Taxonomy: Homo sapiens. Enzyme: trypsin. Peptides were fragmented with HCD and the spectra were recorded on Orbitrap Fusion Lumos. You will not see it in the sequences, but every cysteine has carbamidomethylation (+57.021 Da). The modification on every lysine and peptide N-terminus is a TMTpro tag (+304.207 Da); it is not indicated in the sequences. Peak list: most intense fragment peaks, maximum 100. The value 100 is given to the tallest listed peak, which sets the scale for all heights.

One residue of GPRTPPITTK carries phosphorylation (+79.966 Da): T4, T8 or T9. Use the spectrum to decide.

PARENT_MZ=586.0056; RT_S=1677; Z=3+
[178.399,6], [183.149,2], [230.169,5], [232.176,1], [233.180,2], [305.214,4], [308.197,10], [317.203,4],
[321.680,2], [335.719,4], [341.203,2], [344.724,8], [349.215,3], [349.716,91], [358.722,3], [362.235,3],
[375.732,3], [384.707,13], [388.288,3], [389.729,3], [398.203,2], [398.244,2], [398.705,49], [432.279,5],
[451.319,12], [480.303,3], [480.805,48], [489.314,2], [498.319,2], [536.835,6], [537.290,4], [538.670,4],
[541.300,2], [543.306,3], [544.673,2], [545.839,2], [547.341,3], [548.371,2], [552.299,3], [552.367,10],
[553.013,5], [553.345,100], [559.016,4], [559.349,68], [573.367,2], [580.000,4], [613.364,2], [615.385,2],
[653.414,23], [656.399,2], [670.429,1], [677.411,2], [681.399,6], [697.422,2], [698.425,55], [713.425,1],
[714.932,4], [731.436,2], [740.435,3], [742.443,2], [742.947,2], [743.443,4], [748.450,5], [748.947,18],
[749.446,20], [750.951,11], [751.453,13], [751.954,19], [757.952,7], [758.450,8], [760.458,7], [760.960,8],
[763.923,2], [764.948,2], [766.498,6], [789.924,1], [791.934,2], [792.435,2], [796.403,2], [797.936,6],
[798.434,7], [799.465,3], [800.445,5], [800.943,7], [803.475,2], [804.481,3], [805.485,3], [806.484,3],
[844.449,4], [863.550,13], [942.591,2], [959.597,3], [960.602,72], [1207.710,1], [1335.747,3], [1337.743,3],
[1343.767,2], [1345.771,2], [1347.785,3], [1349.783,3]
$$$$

The fragment evidence, b4(2+) at 398.705, y6(2+) at 480.805 and y6 at 960.602, agrees with T4 but not with T8. When tested against b4(2+) at 398.705, y6(2+) at 480.805 and y6 at 960.602, the placement at T4 holds and the placement at T9 does not. GPRT(ph)PPITTK, with T4 as the site.

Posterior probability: 99%
Peak annotations:
mz,ion
553.345,precursor-98(3+)
349.716,b4-98(2+)
960.602,y6
698.425,b4-98
398.705,b4(2+)
480.805,y6(2+)
653.414,y3
863.550,y5
451.319,y1
308.197,b3(2+)
552.367,y2
766.498,y4
432.279,y5(2+)
580.000,precursor-18(3+)
305.214,intact tag
362.235,b1
552.299,b7(2+)
398.244,b5-98(2+)
942.591,y6-18
615.385,b3
796.403,b4
1207.710,b9-98